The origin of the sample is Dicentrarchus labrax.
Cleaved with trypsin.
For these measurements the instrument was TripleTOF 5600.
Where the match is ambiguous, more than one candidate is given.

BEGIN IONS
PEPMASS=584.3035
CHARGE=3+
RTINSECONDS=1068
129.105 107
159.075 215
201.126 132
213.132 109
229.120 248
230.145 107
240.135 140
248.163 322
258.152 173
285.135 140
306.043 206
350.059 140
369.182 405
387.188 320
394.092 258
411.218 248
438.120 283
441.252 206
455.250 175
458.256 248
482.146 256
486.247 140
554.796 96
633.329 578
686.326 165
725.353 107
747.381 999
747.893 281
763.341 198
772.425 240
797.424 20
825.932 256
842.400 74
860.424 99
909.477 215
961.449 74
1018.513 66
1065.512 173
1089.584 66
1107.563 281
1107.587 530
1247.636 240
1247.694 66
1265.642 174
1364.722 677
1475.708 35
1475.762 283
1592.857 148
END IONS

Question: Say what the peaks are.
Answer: 248.163 -> y2 +TK; 411.218 -> y3 +Y; 772.425 -> y6 +FTI; 909.477 -> y7 +H; 455.250 -> y7 2+; 1107.587 -> y9 +PT; 1265.642 -> y11 +GT; 633.329 -> y11 2+; 1364.722 -> y12 +V; 747.381 -> y13 2+ +E; 1592.857 -> y14 +V; 159.075 -> b2 +TG; 387.188 -> b4 +VE; 486.247 -> b5 +V; 1089.584 -> y9-H2O; 1247.636 -> y11-H2O; 1475.762 -> y13-H2O; 240.135 -> b3-H2O; 369.182 -> b4-H2O; 229.120 -> int. VE; 285.135 -> int. HF

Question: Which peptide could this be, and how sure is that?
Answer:
1) TGVEVGTPTHFTIYTK (confident, 99%)

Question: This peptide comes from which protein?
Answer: Calponin-homology (CH) domain-containing protein (LOC127353275, A0A8C4I7K5), residues 916 to 931.